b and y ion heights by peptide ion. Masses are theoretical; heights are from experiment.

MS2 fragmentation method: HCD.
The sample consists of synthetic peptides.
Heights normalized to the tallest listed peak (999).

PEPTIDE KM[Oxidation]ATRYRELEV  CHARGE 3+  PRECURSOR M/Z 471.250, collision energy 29
118.086 147 y1
247.129 11 y2
276.138 12 b2
302.665 16 b5++
360.213 6 y3
462.248 16 b7++
482.764 13 y7++
526.769 30 b8++
533.288 39 y8++
568.807 623 y9++
583.311 20 b9++
642.324 999 y10++
647.832 120 b10++
808.420 18 y6

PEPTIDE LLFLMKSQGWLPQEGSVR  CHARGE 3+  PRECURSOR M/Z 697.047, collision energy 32
175.119 110 y1
227.175 189 b2
274.187 21 y2
374.244 89 b3
386.701 361 y7++
418.241 106 y4
443.243 21 y8++
487.328 49 b4
547.283 106 y5
618.368 17 b5
675.342 143 y6
736.386 39 y13++
772.395 999 y7
801.906 50 y14++
858.448 29 y15++
885.479 115 y8
908.477 60 b16++
931.983 83 y16++
988.525 19 y17++
1018.575 68 b9
1071.558 21 y9
1128.580 50 y10
1204.655 34 b10
1317.739 22 b11
1343.670 66 y12

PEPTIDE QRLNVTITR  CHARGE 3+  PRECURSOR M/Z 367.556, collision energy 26
175.119 569 y1
256.651 111 b4++
276.167 510 y2
285.167 54 b2
356.709 49 b6++
389.251 933 y3
486.801 160 y8++
490.298 999 y4
512.294 873 b4
589.367 107 y5
611.362 284 b5